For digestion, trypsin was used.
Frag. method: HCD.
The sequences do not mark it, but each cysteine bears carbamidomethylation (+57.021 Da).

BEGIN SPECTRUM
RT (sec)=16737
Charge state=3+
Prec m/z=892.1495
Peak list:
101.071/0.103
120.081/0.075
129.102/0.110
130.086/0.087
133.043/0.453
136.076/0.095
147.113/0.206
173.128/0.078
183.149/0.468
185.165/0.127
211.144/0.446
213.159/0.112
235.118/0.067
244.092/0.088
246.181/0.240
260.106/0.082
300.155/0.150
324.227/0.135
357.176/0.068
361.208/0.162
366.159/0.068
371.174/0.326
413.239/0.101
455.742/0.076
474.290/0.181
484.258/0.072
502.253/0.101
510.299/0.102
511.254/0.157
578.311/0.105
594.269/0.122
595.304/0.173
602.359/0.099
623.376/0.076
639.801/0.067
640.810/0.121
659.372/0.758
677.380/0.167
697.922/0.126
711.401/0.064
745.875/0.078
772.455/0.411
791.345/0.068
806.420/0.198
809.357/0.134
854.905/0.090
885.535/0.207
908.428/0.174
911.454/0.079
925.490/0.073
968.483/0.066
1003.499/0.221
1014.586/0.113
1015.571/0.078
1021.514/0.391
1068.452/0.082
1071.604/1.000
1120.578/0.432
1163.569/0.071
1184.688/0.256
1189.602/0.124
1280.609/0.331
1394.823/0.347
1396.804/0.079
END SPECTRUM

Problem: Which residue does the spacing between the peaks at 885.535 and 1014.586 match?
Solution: Observed 129.051, residue mass 129.043, matched to glutamate (E).

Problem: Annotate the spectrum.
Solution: y1 (147.113), y2 (246.181), y3 (361.208), y4 (474.290), y6 (659.372), y7 (772.455), y8 (885.535), y9 (1014.586), y10 (1071.604), y11 (1184.688), y13 (1394.823), y13²⁺ (697.922), b2 (213.159), b5 (578.311), b6 (677.380), b7 (806.420), b9 (1021.514), b9²⁺ (511.254), b10 (1120.578), b11 (1280.609), b11²⁺ (640.810), b13²⁺ (745.875), y1-H2O (129.102), y1-NH3 (130.086), b9-H2O (1003.499), b9-H2O²⁺ (502.253), a2 (185.165), internal LP-CO (183.149), internal LP (211.144), internal PH (235.118), internal VC (260.106), internal IGE (300.155), internal PLI (324.227), internal QLD (357.176), internal PHM (366.159), internal CPL (371.174), internal LIGE (413.239), internal CPLI (484.258), internal PHMVE (594.269), internal PLIGEI (623.376), immonium Q (101.071), immonium C(cam) (133.043)

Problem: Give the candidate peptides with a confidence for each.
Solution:
1) VLPHMVESQVCPLIGEILGQLDVK, probability 0.99

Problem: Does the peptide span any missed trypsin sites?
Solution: It has none.

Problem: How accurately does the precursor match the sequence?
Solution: Expected m/z 892.1484; deviation +1.2 ppm.

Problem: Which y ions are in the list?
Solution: y1, y2, y3, y4, y6, y7, y8, y9, y10, y11 and y13.